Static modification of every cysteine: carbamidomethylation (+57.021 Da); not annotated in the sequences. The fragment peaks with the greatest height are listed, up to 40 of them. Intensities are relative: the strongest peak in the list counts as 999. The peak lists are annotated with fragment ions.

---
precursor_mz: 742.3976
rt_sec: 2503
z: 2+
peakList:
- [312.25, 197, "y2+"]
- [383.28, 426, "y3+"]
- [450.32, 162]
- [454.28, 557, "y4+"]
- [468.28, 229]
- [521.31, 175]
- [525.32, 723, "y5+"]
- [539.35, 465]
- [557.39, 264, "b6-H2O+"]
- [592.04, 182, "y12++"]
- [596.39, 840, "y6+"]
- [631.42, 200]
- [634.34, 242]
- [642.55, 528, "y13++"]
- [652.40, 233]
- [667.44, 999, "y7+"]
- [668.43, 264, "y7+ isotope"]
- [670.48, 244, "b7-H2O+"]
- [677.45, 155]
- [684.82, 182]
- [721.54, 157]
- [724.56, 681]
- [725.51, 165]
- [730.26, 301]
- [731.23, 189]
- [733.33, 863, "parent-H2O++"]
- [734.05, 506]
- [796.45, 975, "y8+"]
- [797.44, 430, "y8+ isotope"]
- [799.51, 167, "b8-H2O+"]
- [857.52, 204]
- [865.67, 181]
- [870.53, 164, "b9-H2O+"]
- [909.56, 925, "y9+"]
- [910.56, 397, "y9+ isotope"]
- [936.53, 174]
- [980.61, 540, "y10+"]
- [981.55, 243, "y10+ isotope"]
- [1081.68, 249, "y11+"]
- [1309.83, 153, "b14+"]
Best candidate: SLTTTALEAAAAAHR
Match confidence: 0.99
Other contenders: none
PTMs: none
Monoisotopic mass: 1482.7791 Da
Bond coverage: 13 of 14
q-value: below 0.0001
Precursor neutral mass: 1482.781 Da
Residues the ladder does not order: S1-L2

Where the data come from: organism=Cutibacterium granulosum DSM 20700. The peptides result from digestion with trypsin. Acquisition: CID on Orbitrap Fusion Lumos. Fragment m/z values are accurate only to about 0.5.